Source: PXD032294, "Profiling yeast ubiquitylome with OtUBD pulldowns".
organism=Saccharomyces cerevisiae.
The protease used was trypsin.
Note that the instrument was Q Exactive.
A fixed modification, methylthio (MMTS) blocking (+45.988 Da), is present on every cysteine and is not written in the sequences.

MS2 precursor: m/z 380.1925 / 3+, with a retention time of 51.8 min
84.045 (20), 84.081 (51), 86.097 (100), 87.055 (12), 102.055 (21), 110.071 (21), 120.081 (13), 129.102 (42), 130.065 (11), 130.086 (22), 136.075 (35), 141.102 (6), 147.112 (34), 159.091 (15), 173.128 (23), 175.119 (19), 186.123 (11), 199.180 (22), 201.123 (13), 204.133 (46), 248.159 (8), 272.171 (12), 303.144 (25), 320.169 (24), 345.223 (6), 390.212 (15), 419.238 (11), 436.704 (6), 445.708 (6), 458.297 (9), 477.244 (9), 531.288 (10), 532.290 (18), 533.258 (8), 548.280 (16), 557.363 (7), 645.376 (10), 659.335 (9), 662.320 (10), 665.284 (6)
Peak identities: 84.081 immonium K-NH3, 204.133 y2, 129.102 y1-H2O, 136.075 immonium Y, 147.112 y1, 303.144 b2-NH3, 320.169 b2, 130.086 y1-NH3, 102.055 immonium E, 84.045 immonium E-H2O, 548.280 b4, 159.091 immonium W, 390.212 y3, 87.055 immonium N, 419.238 b3, 186.123 y2-H2O, 662.320 b5, 477.244 y4
Best hit: YRVENSWGK [0.99]
PTMs: none
Chemical formula: C51H75N15O15
Calculated monoisotopic mass: 1137.5567 Da
Mass error: -0.9 ppm
Matched intensity: 55%
Backbone bonds with an ion: 7 of 8
Organism: Saccharomyces cerevisiae